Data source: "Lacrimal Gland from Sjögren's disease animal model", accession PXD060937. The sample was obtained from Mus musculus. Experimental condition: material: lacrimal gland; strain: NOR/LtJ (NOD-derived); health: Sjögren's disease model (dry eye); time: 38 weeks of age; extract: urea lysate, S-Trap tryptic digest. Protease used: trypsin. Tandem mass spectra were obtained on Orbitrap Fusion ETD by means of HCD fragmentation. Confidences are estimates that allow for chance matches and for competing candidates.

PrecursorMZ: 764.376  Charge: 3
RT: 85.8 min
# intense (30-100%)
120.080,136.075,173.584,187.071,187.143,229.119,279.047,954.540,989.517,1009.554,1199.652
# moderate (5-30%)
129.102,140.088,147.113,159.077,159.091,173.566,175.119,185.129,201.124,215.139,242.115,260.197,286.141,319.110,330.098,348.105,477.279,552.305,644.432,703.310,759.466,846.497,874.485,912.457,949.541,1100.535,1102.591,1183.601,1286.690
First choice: GEVPC(mmts)TVTTASPLDDAVLSELK
Confidence in the match: 0.90
Other contenders: none in contention
Modifications: methylthio (MMTS) blocking on C5; Formula: C97H163N23O36S2; Explained intensity: 31%; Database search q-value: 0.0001; Protein: ATP synthase peripheral stalk subunit OSCP, mitochondrial (Atp5po, Q9DB20); Location: 137-158; Protein's organism: Mus musculus; Order not shown by the fragments: G1-E2, P4-A10, A16-E20
Fragment assignments:
989.517  y(9)
187.071  b(2)
1199.652  y(11)
129.102  y(1)-H2O
1286.690  y(12)
147.113  y(1)
759.466  y(7)
286.141  b(3)
1102.591  y(10)
260.197  y(2)
159.077  a(2)
874.485  y(8)
348.105  PC(mmts)T internal